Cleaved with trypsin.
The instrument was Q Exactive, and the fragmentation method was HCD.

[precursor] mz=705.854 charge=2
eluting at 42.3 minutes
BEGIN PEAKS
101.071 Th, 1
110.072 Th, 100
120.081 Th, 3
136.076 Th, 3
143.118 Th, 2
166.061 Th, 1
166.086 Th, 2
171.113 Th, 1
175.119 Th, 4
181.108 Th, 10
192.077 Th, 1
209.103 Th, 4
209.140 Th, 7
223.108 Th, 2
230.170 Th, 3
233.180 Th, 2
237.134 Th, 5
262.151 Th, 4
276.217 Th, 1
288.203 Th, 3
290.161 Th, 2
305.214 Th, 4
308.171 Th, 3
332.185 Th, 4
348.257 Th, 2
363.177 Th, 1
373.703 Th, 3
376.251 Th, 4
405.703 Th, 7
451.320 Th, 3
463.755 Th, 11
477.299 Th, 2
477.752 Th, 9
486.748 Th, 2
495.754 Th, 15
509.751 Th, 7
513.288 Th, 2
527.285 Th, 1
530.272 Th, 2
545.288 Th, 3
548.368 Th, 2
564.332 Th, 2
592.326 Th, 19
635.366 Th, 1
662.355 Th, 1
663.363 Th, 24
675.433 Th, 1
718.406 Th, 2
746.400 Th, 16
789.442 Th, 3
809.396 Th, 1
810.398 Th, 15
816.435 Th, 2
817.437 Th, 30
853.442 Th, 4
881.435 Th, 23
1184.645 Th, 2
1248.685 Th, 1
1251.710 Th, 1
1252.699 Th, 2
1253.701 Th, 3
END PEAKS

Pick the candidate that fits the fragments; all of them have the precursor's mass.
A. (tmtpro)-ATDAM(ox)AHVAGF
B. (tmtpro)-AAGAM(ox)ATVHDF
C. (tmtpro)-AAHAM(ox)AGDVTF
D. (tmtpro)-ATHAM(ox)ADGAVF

Answer: A

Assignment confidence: confident, 99%
Peak identities: [(166.086, "y(1)"), (223.108, "y(2)"), (530.272, "y(5)"), (376.251, "b(1)"), (477.299, "b(2)"), (592.326, "b(3)"), (663.363, "b(4)"), (810.398, "b(5)"), (881.435, "b(6)"), (509.751, "b(7) 2+"), (746.400, "b(5)-CH4SO"), (817.437, "b(6)-CH4SO"), (348.257, "a(1)"), (564.332, "a(3)"), (635.366, "a(4)"), (853.442, "a(6)"), (143.118, "VA-CO internal"), (171.113, "VA internal"), (181.108, "AH-CO internal"), (209.103, "AH internal"), (209.140, "HV-CO internal"), (237.134, "HV internal"), (308.171, "AHV internal"), (110.072, "imm(H)"), (120.081, "imm(F)"), (305.214, "cleaved tag")]